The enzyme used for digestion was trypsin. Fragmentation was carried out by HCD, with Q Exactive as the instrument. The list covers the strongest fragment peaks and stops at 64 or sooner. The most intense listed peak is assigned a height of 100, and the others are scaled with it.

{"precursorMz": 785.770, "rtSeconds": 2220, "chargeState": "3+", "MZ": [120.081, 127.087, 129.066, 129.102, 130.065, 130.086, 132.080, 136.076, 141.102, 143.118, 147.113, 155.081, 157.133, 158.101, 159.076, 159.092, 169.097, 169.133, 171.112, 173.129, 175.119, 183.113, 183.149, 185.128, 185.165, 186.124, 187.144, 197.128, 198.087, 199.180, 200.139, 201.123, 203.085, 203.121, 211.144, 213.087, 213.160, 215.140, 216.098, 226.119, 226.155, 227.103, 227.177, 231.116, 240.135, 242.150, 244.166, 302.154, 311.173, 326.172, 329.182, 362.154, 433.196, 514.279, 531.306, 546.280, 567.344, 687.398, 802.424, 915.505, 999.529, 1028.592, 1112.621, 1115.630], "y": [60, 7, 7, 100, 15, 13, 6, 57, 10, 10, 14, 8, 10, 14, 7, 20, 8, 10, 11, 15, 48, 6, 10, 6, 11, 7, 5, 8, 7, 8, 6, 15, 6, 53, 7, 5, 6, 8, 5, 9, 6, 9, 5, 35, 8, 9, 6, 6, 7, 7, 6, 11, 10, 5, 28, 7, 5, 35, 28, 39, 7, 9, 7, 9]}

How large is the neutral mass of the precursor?
M = (m/z − 1.00728) × 3 = 2354.288 Da.

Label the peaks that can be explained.
y(1) = 175.119 | y(4) = 531.306 | y(6) = 687.398 | y(7) = 802.424 | y(8) = 915.505 | y(9) = 1028.592 | y(10) = 1115.630 | b(2) = 231.116 | b(3) = 362.154 | b(4) = 433.196 | b(5) = 546.280 | b(9) = 999.529 | b(10) = 1112.621 | y(4)-NH3 = 514.279 | b(6)-NH3++ = 329.182 | a(2) = 203.121 | internal VMA = 302.154 | internal PEV = 326.172

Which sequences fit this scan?
MVMAIKPEVLQSIIDGVPMKR
Match probability: 99%